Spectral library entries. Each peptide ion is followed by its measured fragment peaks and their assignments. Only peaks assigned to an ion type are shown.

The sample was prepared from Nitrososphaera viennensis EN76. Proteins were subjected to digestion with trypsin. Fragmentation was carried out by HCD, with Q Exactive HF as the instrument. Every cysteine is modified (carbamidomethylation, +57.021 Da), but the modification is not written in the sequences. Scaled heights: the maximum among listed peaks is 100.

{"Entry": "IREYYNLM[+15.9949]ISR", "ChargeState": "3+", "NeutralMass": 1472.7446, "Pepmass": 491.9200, "MZ": [136.075,175.118,262.150,318.180,375.235,458.270,470.587,522.268,562.296,697.366,725.355,839.401], "h": [100,37,18,12,49,30,21,29,40,15,24,63], "annotation": ["immonium Y","y(1)","y(2)","y(5)++","y(3)","y(4)-CH4SO","precursor-CH4SO+++","y(4)","b(4)","a(5)","b(5)","b(6)"]}
Match probability: 99%

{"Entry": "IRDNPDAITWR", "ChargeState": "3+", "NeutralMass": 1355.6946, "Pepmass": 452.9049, "MZ": [158.092,159.091,175.118,185.092,213.086,231.626,253.165,260.138,270.191,284.123,286.175,288.133,288.168,298.660,344.170,347.660,356.173,361.197,385.218,386.175,391.695,429.726,445.218,462.244,471.265,482.233,498.757,499.261,575.328,646.365,694.311,711.340,761.390,764.367,765.352,782.377,895.458], "h": [4,4,28,2,16,4,6,7,3,4,2,6,2,6,8,5,14,19,5,2,4,4,5,100,8,13,2,96,39,43,3,44,11,5,4,37,3], "annotation": ["y(1)-NH3","immonium W","y(1)","int. PD-CO","int. PD","y(3)++","b(2)-NH3","int. TW-CO","b(2)","int. PDA","int. AIT","int. TW","y(4)++","b(5)++","y(2)-NH3","b(6)-NH3++","b(6)++","y(2)","b(3)","int. RDN","b(7)++","y(7)++","y(3)-NH3","y(3)","a(4)","b(4)-NH3","b(9)++","b(4)","y(4)","y(5)","b(6)-NH3","b(6)","y(6)","b(7)-H2O","b(7)-NH3","b(7)","b(8)"]}
Match probability: 99%